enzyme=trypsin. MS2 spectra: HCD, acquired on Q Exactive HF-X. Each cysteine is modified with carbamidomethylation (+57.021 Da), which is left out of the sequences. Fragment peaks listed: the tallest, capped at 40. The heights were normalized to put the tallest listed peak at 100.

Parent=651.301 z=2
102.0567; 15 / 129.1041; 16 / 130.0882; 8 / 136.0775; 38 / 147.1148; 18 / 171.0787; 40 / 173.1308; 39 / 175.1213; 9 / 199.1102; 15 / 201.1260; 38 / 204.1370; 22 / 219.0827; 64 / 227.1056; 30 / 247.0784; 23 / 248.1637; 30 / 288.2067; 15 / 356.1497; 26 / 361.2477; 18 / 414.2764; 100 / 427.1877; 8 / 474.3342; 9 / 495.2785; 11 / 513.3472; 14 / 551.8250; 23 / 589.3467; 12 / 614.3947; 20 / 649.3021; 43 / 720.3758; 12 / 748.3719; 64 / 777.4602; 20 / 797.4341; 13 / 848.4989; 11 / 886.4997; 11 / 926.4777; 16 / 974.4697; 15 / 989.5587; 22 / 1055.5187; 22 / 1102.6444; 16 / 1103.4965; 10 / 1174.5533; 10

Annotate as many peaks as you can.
[(219.0827, "a2"), (136.0775, "immonium Y"), (248.1637, "y2"), (247.0784, "b2"), (1055.5187, "y8"), (147.1148, "y1"), (361.2477, "y3"), (926.4777, "y7"), (129.1041, "y1-H2O"), (102.0567, "immonium E"), (797.4341, "y6"), (474.3342, "y4"), (130.0882, "y1-NH3")]

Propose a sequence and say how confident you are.
DMEECYLLTK, 99%
Likely interfering peptide: SFREEVPEEAYTVPLGK, 3+, precursor 651.01. Ions: y2 204.1370, y4 414.2764, y5 513.3472, y6 614.3947, b5 649.3021, b6 748.3719, y7 777.4602, y8 848.4989, b8 974.4697, b10 1174.5533